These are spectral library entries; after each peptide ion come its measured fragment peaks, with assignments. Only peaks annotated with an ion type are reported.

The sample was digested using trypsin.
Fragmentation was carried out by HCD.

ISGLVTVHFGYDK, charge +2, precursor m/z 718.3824
147.112: 33 y1
173.128: 33 a2
201.123: 37 b2
240.134: 55 b3-H2O
258.144: 95 b3
262.139: 15 y2
338.184: 12 internal TVH
343.233: 61 a4
357.214: 33 internal SGLV
371.230: 26 b4
482.226: 36 y4
629.289: 56 y5
661.839: 15 y12^2
766.352: 93 y6
966.465: 100 y8
1065.533: 90 y9
1235.642: 31 y11
1236.648: 32 y11 M+1
1322.683: 17 y12
1323.680: 26 y12 M+1
Reliability: 0.99

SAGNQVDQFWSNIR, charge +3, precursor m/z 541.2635
159.076: 15 b2
159.091: 50 imm. W
175.119: 15 y1
200.139: 9 internal QV-CO
202.083: 5 internal SN
215.102: 4 internal VD
228.135: 3 internal QV
243.109: 4 internal NQ
244.093: 9 internal DQ
271.176: 4 y2-NH3
288.203: 4 y2
300.131: 10 internal GNQ
329.671: 9 y5-NH3^2
330.140: 4 b4
343.161: 4 internal QVD
402.245: 11 y3
441.174: 10 b5-NH3
458.200: 21 b5
489.278: 98 y4
512.248: 3 y13^3
529.274: 3 a6
557.268: 4 b6
672.292: 7 b7
675.357: 100 y5
822.423: 29 y6
933.454: 9 y7-NH3
950.477: 8 y7
1065.512: 11 y8
Reliability: 0.99

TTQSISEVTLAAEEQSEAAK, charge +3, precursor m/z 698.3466
147.112: 14 y1
173.092: 4 internal AE-CO
175.107: 19 a2
185.092: 9 b2-H2O
187.144: 13 internal TL-CO
198.087: 9 internal QS-H2O
201.087: 17 internal AE
201.123: 8 y2-NH3
203.103: 20 b2
215.138: 10 internal TL
216.097: 4 internal QS
217.082: 15 internal SE
218.150: 14 y2
289.187: 28 y3
313.152: 8 b3-H2O
400.181: 16 b4-H2O
417.201: 5 internal SISE
418.191: 9 b4
418.233: 11 y4
505.262: 35 y5
513.268: 24 b5-H2O
531.279: 14 b5
616.295: 10 y6-NH3
633.319: 26 y6
729.347: 11 b7-H2O
744.355: 13 y7-H2O
747.356: 12 b7
762.364: 60 y7
828.412: 12 b8-H2O
846.428: 8 b8
873.400: 13 y8-H2O
891.406: 64 y8
929.459: 45 b9-H2O
947.469: 16 b9
962.441: 100 y9
1015.472: 9 y10-H2O
1033.479: 85 y10
1146.560: 23 y11
1247.623: 12 y12
Reliability: 0.99

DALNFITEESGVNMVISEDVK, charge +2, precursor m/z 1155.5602
147.112: 11 y1
187.071: 24 b2
228.134: 24 internal LN
234.124: 17 internal NF-CO
246.182: 22 y2
262.119: 25 internal NF
299.173: 9 internal ALN
300.155: 28 b3
332.109: 14 internal SED
345.157: 13 internal VNM
361.209: 20 y3
375.203: 29 internal LNF
414.199: 47 b4
445.196: 8 internal ISED
446.241: 9 internal ALNF
458.242: 8 internal NMVI
490.253: 12 y4
533.270: 15 a5
543.259: 8 b5-H2O
544.243: 31 b5-NH3
561.267: 100 b5
577.283: 98 y5
657.321: 12 b6-NH3
674.351: 18 b6
690.366: 73 y6
775.398: 7 b7
789.443: 25 y7
920.481: 15 y8
1017.500: 9 y9-NH3
1033.482: 9 b9
1034.518: 44 y9
1133.582: 13 y10
1190.608: 45 y11
1277.642: 62 y12
1388.664: 8 y13-H2O
1389.668: 10 y13-NH3
1406.681: 45 y13
1535.723: 27 y14
1536.729: 30 y14 M+1
1618.754: 10 y15-H2O
1620.758: 8 b15
1636.779: 95 y15
1749.858: 34 y16
1896.920: 10 y17
Reliability: 0.85
Close rivals: DALNFITEESGVNMVLSEDVK (prob. 0.10)

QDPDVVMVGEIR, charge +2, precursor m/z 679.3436
175.118: 11 y1
185.092: 8 internal DP-CO
213.087: 54 internal DP
216.098: 15 a2
226.082: 32 b2-H2O
227.066: 14 b2-NH3
231.116: 2 internal VM
244.093: 22 b2
271.176: 3 y2-NH3
288.202: 24 y2
312.154: 32 internal PDV
324.119: 4 b3-NH3
328.113: 3 internal DPD
411.225: 9 internal PDVV
417.179: 2 internal MVGE
438.162: 11 b4-H2O
439.145: 23 b4-NH3
474.266: 32 y4
537.233: 4 b5-H2O
538.214: 13 b5-NH3
542.268: 4 internal PDVVM
555.238: 3 b5
556.308: 2 y5-NH3
557.803: 3 y10^2
573.335: 33 y5
670.335: 21 precursor-H2O^2
704.375: 88 y6
803.443: 94 y7
902.513: 37 y8
1017.539: 28 y9
1114.593: 100 y10
Reliability: 0.99

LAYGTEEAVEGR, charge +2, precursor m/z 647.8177
143.118: 7 internal AV-CO
157.134: 33 a2
159.076: 4 internal GT
171.113: 8 internal AV
175.119: 5 y1
185.129: 23 b2
215.115: 3 y2-NH3
221.092: 8 internal YG
232.140: 24 y2
292.131: 4 internal AYG
361.183: 20 y3
436.713: 5 y8-H2O^2
460.248: 14 y4
465.222: 5 y9-H2O^2
531.290: 41 y5
546.754: 7 y10-H2O^2
555.762: 4 y10^2
639.305: 5 precursor-NH3^2
660.330: 49 y6
771.364: 5 y7-H2O
789.375: 34 y7
890.414: 35 y8
929.437: 6 y9-H2O
947.442: 100 y9
1110.502: 57 y10
1181.550: 15 y11
Reliability: 0.99